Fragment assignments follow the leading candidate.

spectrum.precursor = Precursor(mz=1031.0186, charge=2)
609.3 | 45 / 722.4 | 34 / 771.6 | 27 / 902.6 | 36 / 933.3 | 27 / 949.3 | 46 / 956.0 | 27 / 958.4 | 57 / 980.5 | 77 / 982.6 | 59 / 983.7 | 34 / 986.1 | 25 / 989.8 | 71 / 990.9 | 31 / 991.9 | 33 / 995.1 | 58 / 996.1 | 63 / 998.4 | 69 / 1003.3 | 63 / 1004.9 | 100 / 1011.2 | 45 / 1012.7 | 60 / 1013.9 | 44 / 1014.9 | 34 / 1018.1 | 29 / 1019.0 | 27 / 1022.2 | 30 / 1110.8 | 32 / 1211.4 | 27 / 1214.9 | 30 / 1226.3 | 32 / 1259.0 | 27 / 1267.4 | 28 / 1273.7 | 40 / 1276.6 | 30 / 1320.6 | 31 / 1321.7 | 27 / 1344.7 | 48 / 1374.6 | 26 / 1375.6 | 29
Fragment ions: 609.3 = y5, 722.4 = y6, 933.3 = b9-H2O, 982.6 = y8, 983.7 = y8 13C, 1022.2 = prec-H2O²⁺, 1110.8 = y9, 1273.7 = y10, 1344.7 = y11
Rank 1: NTGSDLEAYQFLITLYGR (confidence 0.90)
Modifications: none
Theoretical neutral mass: 2060.0215 Da
Cleavages seen: 6 of 17
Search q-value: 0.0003
Neutral mass: 2060.023 Da

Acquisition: Cleavage enzyme: trypsin. Fragmentation technique: CID. MS2 resolution: low (0.5 m/z tolerance).